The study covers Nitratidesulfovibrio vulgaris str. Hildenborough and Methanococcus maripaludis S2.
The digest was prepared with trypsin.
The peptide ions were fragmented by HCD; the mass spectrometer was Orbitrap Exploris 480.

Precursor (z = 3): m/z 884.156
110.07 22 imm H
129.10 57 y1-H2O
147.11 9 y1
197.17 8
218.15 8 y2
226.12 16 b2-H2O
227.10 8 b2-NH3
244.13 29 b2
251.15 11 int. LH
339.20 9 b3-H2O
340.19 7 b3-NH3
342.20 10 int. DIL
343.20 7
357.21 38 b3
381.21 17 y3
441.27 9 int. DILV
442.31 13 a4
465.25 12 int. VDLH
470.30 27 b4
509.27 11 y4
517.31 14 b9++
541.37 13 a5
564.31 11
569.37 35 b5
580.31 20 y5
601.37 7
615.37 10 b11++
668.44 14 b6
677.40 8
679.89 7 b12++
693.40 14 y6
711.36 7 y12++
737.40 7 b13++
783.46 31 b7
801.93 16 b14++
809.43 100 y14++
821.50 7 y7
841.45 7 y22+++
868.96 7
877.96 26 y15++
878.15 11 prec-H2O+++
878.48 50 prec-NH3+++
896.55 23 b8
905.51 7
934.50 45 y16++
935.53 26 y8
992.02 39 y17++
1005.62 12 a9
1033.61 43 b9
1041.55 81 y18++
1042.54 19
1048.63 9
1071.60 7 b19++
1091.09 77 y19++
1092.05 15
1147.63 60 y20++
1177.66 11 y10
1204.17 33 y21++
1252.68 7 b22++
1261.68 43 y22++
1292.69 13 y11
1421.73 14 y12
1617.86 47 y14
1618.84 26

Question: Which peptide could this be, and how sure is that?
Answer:
1) KDILVVDLHPVEDEINKLAQYAK	0.99